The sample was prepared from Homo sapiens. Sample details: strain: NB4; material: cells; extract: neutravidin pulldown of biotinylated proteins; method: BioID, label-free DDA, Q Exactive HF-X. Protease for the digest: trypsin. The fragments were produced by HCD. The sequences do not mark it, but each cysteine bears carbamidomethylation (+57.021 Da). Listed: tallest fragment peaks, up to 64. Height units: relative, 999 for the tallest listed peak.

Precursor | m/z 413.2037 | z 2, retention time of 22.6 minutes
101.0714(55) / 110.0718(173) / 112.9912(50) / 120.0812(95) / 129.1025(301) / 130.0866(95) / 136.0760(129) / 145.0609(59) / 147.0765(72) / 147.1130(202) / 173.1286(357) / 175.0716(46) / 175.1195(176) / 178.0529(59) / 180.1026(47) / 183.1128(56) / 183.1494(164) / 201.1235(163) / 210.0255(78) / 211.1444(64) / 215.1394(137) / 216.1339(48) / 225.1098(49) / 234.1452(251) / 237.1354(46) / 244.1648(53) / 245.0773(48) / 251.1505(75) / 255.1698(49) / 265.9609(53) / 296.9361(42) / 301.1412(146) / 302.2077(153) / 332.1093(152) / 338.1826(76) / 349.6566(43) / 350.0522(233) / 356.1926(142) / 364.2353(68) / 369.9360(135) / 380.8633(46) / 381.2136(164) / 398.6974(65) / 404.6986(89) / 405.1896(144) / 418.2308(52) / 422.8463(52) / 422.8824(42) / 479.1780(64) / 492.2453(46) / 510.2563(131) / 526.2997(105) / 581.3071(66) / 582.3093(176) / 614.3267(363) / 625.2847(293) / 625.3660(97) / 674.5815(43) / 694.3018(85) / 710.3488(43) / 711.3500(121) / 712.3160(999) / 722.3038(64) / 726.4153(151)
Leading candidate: LSDEFSK (prob. 99%)
Calculated monoisotopic mass: 824.3916 Da | Mass error: +1.5 ppm | Explained intensity: 44% | Bonds covered: 6 of 6 | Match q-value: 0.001 | Observed mass: 824.393 Da
Fragment annotation:
- y1, 147.11
- y2, 234.15
- y3, 381.21
- y4, 510.26
- y5, 625.28
- y6, 712.32
- b2, 201.12
- y1-H2O, 129.10
- y1-NH3, 130.09
- y2-H2O, 216.13
- y4-H2O, 492.25
- y6-H2O, 694.30
- b2-H2O, 183.11
- a2, 173.13
- int(SDE), 332.11
- int(SDEF), 479.18
- F immonium, 120.08